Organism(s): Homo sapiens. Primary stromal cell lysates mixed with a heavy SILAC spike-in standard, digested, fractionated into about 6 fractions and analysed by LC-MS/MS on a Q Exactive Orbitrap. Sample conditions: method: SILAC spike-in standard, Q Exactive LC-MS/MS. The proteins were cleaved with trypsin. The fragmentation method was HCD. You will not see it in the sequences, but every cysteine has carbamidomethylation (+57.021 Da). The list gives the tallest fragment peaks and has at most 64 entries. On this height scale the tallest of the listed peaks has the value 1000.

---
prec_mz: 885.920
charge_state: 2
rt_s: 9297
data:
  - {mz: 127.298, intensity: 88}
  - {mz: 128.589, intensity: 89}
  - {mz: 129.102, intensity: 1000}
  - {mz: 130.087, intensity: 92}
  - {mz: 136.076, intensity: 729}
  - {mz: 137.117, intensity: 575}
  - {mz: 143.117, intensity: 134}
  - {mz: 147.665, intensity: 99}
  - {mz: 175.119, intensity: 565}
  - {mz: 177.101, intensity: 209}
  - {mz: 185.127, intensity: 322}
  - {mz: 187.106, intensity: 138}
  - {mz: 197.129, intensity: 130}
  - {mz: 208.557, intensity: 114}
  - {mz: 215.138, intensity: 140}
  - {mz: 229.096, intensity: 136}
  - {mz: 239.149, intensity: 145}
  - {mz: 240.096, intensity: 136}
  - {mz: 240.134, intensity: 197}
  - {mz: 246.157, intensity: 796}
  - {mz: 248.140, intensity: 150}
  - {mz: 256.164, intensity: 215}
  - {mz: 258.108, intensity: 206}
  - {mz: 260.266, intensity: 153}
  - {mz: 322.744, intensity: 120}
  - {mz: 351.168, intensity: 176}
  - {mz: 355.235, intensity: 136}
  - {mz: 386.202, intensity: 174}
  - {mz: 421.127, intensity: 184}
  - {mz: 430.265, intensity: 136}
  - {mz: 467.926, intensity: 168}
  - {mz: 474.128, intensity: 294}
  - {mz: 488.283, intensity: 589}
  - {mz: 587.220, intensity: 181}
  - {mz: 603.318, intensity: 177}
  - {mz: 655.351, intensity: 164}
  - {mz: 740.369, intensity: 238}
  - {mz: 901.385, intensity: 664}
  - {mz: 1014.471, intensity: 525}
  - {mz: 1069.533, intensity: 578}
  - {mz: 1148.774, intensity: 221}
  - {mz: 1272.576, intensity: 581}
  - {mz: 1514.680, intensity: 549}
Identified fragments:
ion	m/z
y1 +R	175.119
y2 +A	246.157
y4 +LE	488.283
y5 +D	603.318
y6 +H	740.369
b3 +KQE	386.202
b2-H2O	239.149
b2-NH3	240.134
Peptide: KQELEEICHDLEAR with an M+1 precursor - 50% or KQ[Deamidated]ELEEICHDLEAR - 40%
A deamidated peptide is hard to tell from a heavier isotope of the unmodified one.
From protein: Myosin-9 (MYH9, P35579)
Location: 910-923
Taxon: Homo sapiens